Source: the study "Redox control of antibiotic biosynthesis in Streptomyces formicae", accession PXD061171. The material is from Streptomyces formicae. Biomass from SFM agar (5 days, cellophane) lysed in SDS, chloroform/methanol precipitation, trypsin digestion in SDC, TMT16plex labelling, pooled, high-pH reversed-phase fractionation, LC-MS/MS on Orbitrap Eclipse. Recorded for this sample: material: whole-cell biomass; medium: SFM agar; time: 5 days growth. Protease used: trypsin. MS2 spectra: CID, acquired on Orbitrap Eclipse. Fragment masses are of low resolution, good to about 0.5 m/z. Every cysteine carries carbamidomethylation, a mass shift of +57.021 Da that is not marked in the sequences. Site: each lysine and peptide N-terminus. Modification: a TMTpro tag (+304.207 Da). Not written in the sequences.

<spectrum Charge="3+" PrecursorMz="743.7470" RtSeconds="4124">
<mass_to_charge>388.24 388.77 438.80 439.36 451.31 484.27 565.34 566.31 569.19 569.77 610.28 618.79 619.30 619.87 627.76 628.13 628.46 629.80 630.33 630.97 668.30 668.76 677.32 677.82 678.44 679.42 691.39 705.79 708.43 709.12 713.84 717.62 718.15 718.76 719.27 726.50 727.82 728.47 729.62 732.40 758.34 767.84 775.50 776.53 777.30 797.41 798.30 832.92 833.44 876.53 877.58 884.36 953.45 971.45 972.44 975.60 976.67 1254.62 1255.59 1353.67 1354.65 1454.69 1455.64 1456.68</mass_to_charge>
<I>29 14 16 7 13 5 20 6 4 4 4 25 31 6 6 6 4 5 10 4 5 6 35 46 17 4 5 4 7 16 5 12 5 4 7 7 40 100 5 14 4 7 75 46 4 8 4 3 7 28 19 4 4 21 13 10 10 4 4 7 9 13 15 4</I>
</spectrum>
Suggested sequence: EYAESSPSVVTPLNK
Confidence: 99%
Modifications: only the fixed ones
Formula: C87[13C]14H163N19[15N]4O32
Theoretical neutral mass: 2228.2186 Da
Precursor error: +0.3 ppm
Matched intensity: 51%
Bonds covered: 10 of 14
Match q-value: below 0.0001
From protein: Fumarate hydratase class II (fumC, A0ABY3WEU4)
Residues: 404-418
Neutral mass: 2228.219 Da
Order not fixed by the main ion series: E1-A3, P7-V9
What each peak is: [(388.24, "y4 2+"), (438.80, "y5 2+"), (451.31, "y1"), (565.34, "y2"), (566.31, "y2 iso1"), (619.30, "b9-H2O 2+"), (627.76, "b9 2+"), (630.33, "y9 2+"), (668.30, "b3"), (677.82, "b10 2+"), (678.44, "y3"), (679.42, "y3 iso1"), (727.82, "b11 2+"), (775.50, "y4"), (797.41, "b4"), (798.30, "b4 iso1"), (832.92, "b13 2+"), (876.53, "y5"), (877.58, "y5 iso1"), (884.36, "b5"), (953.45, "b6-H2O"), (971.45, "b6"), (972.44, "b6 iso1"), (975.60, "y6"), (1254.62, "b9"), (1353.67, "b10"), (1454.69, "b11")]